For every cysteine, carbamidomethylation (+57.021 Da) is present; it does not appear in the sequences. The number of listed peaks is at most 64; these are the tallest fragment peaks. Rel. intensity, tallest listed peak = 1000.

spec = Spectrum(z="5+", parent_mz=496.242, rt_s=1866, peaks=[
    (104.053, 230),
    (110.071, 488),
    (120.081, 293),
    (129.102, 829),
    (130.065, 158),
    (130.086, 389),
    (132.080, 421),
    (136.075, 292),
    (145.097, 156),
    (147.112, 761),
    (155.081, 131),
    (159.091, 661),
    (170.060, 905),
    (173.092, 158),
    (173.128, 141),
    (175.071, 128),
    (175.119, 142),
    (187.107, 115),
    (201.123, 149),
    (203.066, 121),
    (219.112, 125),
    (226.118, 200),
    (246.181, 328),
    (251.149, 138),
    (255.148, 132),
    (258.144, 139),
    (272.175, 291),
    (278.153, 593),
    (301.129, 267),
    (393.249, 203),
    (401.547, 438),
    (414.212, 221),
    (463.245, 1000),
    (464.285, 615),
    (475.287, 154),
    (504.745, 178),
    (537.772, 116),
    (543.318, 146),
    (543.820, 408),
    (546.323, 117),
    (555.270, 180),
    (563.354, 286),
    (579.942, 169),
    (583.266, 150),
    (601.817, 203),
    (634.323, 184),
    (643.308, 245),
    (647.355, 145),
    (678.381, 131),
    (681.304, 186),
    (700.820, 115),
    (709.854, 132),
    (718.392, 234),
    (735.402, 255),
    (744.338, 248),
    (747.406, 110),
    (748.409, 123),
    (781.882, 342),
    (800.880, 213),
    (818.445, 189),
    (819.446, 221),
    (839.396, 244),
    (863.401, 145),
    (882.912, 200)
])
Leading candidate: WIYHLSDGSTDLRTEGRPDMK
Confidence in the match: very likely
Chemical formula: C107H165N31O35S
Intensity explained: 37%
Backbone bonds with an ion: 7 of 20
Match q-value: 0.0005
Peaks accounted for: 147.112 -> y1 | 278.153 -> y2 | 601.817 -> y10++ | 401.547 -> y10+++ | 709.854 -> y12++ | 781.882 -> y14++ | 839.396 -> y15++ | 882.912 -> y16++ | 129.102 -> y1-H2O | 130.086 -> y1-NH3 | 272.175 -> a2 | 414.212 -> internal IYH | 104.053 -> imm M | 110.071 -> imm H | 136.075 -> imm Y | 159.091 -> imm W

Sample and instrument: Protease: trypsin. Spectrometer: Q Exactive HF-X.